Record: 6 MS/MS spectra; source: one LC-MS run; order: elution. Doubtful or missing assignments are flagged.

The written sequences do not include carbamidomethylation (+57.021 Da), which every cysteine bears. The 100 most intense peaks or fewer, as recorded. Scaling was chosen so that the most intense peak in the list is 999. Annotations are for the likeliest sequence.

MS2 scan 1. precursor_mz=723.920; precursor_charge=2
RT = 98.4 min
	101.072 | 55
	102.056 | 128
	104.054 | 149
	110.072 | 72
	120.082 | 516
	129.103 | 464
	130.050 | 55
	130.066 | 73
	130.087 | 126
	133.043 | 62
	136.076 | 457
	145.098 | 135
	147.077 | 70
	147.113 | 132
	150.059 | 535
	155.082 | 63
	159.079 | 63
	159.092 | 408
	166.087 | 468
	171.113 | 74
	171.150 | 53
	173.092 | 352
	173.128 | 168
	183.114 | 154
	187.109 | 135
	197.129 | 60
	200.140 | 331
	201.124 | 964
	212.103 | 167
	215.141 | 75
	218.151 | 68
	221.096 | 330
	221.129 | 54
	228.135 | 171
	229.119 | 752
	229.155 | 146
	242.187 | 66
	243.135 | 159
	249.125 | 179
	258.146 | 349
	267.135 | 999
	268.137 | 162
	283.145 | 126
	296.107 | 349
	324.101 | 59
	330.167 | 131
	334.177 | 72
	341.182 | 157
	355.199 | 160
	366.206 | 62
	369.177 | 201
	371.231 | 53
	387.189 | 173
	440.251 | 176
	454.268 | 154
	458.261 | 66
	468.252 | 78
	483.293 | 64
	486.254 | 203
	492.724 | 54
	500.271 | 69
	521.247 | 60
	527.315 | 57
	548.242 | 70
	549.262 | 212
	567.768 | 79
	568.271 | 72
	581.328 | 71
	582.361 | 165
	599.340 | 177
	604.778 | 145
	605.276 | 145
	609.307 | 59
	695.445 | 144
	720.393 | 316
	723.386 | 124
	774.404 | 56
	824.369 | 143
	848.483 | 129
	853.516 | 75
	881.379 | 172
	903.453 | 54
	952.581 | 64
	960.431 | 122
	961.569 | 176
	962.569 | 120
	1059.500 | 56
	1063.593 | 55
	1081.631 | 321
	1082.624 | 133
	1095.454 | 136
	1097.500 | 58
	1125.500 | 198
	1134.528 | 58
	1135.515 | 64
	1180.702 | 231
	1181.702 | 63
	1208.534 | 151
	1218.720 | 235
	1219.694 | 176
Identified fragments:
102.056	imm. E
120.082	imm. F
166.087	y1
201.124	a2
229.119	b2
249.125	y2-H2O
258.146	int TGV
267.135	y2
268.137	y2 isotope
330.167	b3
355.199	int PGTV
366.206	y3
369.177	b4-H2O
371.231	int TGVL
387.189	b4
454.268	int PGTVV
458.261	a5
468.252	b5-H2O
486.254	b5
581.328	b6-H2O
599.340	b6
720.393	y7
848.483	y8
961.569	y9
962.569	y9 isotope
1081.631	b11
1180.702	b12
1181.702	b12 isotope
1218.720	y12
Likeliest peptide: VETGVLKPGTVVTF (prob. 0.99)
Calculated mass: 1445.8130 Da; Order not shown by the fragments: V1-E2, P8-V11

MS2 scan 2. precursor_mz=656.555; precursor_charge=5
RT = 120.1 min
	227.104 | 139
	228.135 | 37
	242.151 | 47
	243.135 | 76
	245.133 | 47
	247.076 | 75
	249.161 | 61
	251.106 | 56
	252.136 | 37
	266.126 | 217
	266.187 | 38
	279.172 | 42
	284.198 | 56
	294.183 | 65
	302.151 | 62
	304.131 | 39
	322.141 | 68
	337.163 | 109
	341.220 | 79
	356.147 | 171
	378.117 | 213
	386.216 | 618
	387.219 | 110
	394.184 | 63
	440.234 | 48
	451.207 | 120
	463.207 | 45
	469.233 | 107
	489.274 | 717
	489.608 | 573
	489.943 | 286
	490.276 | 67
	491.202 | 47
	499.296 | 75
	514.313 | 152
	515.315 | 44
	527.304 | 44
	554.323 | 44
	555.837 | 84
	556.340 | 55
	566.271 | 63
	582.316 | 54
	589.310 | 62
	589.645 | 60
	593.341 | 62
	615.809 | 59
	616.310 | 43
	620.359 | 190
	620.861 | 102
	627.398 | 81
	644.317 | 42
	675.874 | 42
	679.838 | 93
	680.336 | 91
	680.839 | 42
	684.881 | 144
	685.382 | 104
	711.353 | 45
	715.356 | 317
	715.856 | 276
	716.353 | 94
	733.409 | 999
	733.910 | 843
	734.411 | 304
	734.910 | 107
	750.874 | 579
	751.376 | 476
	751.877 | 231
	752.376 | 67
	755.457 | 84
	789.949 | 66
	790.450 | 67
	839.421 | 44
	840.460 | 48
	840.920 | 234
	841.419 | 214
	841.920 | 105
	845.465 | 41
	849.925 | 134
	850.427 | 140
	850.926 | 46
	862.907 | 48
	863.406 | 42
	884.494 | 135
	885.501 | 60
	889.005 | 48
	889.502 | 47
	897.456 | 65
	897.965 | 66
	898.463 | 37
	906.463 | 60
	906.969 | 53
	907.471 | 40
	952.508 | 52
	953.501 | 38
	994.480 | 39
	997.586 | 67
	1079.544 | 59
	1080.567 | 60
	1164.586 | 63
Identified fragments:
227.104	int PE
228.135	int VGA
242.151	int QL
243.135	int EL
266.126	b3
302.151	int GPF
337.163	b4
356.147	int PEE
386.216	y4
387.219	y4 isotope
394.184	b5
451.207	b6
469.233	int LPEE
489.274	y13+++
489.608	y13+++ isotope
489.943	y13+++ 2nd isotope
490.276	y13+++ 3rd isotope
499.296	y9++
514.313	y5
515.315	y5 isotope
555.837	y10++
556.340	y10++ isotope
566.271	b12++
582.316	int PEELL
615.809	b13++
616.310	b13++ isotope
620.359	y11++
620.861	y11++ isotope
627.398	y6
644.317	b14++
675.874	y12-H2O++
679.838	b15++
680.336	b15++ isotope
680.839	b15++ 2nd isotope
684.881	y12++
685.382	y12++ isotope
715.356	b16++
715.856	b16++ isotope
716.353	b16++ 2nd isotope
733.409	y13++
733.910	y13++ isotope
734.411	y13++ 2nd isotope
734.910	y13++ 3rd isotope
750.874	b17++
751.376	b17++ isotope
751.877	b17++ 2nd isotope
752.376	b17++ 3rd isotope
755.457	y7
789.949	y14++
790.450	y14++ isotope
840.920	b19-H2O++
841.419	b19-H2O++ isotope
841.920	b19-H2O++ 2nd isotope
849.925	b19++
850.427	b19++ isotope
850.926	b19++ 2nd isotope
884.494	y8
885.501	y8 isotope
889.005	y16++
889.502	y16++ isotope
897.456	b20-H2O++
897.965	b20-H2O++ isotope
898.463	b20-H2O++ 2nd isotope
906.463	b20++
906.969	b20++ isotope
907.471	b20++ 2nd isotope
994.480	b11
997.586	y9
Likeliest peptide: GHAAGGPFDAIHVGAAAPTLPEELLEQLKPGGR selected as M+2 (prob. 0.99)
Calculated mass: 3275.7051 Da; Order not shown by the fragments: G1-A3, P7-I11, P18-T19, P30-R33

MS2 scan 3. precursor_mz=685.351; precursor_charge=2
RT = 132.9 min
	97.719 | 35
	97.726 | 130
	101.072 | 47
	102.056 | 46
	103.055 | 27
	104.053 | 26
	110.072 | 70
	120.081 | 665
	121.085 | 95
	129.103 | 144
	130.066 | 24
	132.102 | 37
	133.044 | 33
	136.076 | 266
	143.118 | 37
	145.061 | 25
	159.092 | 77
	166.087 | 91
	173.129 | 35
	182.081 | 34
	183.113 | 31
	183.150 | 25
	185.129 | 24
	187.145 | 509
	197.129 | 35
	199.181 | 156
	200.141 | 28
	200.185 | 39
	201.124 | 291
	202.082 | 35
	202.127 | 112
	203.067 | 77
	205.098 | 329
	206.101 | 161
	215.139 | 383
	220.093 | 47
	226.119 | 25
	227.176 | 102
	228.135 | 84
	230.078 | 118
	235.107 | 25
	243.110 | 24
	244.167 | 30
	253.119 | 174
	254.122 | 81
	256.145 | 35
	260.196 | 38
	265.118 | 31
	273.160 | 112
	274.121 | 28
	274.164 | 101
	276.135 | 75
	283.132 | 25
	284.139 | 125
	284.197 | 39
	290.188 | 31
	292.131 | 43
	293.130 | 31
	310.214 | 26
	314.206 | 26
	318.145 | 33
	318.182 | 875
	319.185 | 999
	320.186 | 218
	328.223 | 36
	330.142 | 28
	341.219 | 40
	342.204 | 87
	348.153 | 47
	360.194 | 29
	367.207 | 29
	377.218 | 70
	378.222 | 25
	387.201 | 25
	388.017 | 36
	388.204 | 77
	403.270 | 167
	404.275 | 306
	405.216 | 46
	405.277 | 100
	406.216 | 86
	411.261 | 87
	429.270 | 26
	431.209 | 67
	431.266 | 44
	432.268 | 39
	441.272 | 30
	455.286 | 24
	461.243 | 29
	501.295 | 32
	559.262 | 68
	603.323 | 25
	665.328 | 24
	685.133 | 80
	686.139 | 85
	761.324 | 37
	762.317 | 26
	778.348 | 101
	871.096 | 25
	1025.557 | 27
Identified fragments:
101.072	imm. Q
120.081	imm. F
121.085	imm. F isotope
136.076	imm. Y
159.092	imm. W
187.145	a2
197.129	b2-H2O
202.082	y2-H2O
203.067	y2-NH3
215.139	b2
220.093	y2
310.214	b3-H2O
328.223	b3
330.142	y3-H2O
348.153	y3
411.261	b4-H2O
429.270	b4
431.209	int PWF
761.324	y6-NH3
778.348	y6
Likeliest peptide: TIITYPWFQNS (prob. 0.90)
Calculated mass: 1368.6714 Da; Order not shown by the fragments: T1-I2, P6-F8, N10-S11

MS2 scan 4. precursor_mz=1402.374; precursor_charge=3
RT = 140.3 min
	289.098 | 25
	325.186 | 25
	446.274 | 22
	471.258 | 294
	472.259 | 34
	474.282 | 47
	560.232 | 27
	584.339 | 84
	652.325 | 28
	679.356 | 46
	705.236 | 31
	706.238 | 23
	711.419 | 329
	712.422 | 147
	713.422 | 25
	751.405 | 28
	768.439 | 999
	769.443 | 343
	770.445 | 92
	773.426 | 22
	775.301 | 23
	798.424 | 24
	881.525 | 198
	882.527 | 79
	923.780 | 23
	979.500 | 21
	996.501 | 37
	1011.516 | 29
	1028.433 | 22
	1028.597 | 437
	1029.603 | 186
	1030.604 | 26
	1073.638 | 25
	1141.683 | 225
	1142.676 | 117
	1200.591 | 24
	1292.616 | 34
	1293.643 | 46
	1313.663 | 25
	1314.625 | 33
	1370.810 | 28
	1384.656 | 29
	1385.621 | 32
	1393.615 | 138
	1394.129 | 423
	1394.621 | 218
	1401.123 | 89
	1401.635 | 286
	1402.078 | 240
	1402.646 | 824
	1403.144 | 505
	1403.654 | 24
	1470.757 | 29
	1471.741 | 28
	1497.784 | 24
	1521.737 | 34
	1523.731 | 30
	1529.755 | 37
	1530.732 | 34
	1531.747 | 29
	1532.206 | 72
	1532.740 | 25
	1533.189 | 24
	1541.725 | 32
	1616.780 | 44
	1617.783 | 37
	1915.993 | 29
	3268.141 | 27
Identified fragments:
289.098	int CQ
446.274	y4
679.356	b7
711.419	y7
712.422	y7 isotope
713.422	y7 2nd isotope
751.405	y8-NH3
768.439	y8
769.443	y8 isotope
770.445	y8 2nd isotope
881.525	y9
882.527	y9 isotope
996.501	b10
1028.597	y10
1029.603	y10 isotope
1030.604	y10 2nd isotope
1141.683	y11
1200.591	b12
1313.663	b13
1529.755	b15
1616.780	b16
1617.783	b16 isotope
Likeliest peptide: TGAQAIHPGYGFLSESPEFADLCQEENIIFIGPPASAIR selected as M+2 (prob. 0.50) / TGAQAIHPGYGFLSESPEFADLCQEEN[Deamidated]IIFIGPPASAIR selected as M+1 (prob. 0.25) / TGAQAIHPGYGFLSESPEFADLCQ[Deamidated]EENIIFIGPPASAIR selected as M+1 (prob. 0.10)
The 1 Da shift has two readings: isotope or deamidation.

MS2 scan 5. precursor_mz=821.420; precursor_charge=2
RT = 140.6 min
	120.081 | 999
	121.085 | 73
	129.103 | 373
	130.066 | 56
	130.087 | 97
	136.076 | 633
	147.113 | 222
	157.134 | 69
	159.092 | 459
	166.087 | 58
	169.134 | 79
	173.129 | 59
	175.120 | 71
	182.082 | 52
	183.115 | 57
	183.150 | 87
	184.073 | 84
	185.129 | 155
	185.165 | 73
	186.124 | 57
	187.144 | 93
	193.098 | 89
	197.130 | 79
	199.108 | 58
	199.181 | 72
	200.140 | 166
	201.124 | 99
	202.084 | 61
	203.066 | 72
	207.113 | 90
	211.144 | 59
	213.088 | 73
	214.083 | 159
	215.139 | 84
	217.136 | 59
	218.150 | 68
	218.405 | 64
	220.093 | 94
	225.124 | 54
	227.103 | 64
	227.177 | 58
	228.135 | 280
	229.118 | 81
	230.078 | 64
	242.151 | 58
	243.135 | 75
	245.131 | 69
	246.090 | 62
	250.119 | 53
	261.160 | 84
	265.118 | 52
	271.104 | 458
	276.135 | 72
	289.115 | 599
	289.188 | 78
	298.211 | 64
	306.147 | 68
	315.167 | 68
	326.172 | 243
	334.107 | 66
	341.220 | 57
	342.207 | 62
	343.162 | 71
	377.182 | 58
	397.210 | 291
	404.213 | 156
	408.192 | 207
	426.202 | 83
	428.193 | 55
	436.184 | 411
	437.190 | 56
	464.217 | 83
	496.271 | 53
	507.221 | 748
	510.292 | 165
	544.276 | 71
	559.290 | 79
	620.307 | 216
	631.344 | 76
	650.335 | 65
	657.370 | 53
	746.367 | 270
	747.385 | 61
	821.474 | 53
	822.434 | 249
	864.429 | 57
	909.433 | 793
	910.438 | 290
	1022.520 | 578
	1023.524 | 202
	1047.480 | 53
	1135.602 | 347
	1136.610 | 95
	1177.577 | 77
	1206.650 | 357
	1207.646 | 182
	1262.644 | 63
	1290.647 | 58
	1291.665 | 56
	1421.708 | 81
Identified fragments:
120.081	imm. F
121.085	imm. F isotope
129.103	y1-H2O
130.087	y1-NH3
136.076	imm. Y
147.113	y1
157.134	int AL-CO
185.129	int AL
199.181	int LI-CO
200.140	y2-H2O
201.124	y2-NH3
202.084	int DN-CO
214.083	b2-H2O
218.150	y2
227.177	int LI
228.135	int NL
229.118	int LD
230.078	int DN
271.104	b3-H2O
276.135	int GFA
289.115	b3
289.188	y3
298.211	int ALI
306.147	int TGF
343.162	int DNL
377.182	int TGFA
404.213	y4
408.192	a4
436.184	b4
437.190	b4 isotope
507.221	b5
620.307	b6
631.344	y6
746.367	y7
747.385	y14-H2O++
909.433	y8
910.438	y8 isotope
1022.520	y9
1023.524	y9 isotope
1135.602	y10
1136.610	y10 isotope
1206.650	y11
1207.646	y11 isotope
Likeliest peptide: [Carbamyl]-STGFALIYDNLDAAK (prob. 0.90)
Calculated mass: 1640.8046 Da; Order not shown by the fragments: S1-G3, N10-L11

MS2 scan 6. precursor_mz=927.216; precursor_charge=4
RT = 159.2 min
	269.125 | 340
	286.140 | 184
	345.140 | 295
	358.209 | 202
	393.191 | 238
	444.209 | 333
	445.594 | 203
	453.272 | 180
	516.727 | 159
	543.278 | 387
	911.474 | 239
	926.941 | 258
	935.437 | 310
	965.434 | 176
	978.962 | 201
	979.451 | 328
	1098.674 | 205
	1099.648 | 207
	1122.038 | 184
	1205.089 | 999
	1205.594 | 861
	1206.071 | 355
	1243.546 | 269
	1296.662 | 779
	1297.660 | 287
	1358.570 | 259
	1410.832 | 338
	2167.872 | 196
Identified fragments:
269.125	b4-H2O
286.140	int AVD
393.191	y3
453.272	int PLLE
935.437	y17++
978.962	y18++
1205.089	y22++
1205.594	y22++ isotope
1243.546	y11
1296.662	b13
1297.660	b13 isotope
1358.570	y12
Likeliest peptide: AGSAVDAFIDHLVPLLESGDIIIDGGNSEYKDSMR selected as M+1 (prob. 0.60) / none of these (prob. 0.40)

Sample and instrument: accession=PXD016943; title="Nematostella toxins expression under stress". The sample was taken from Nematostella vectensis. Three female polyps per tube frozen in liquid nitrogen, lysed in 8 M urea/400 mM ammonium bicarbonate, centrifuged, BCA assay; 10 µg protein analysed by LC-MS/MS on Q Exactive Plus, label-free quantification, technical triplicates. The sample was digested using trypsin. Fragmentation used: HCD.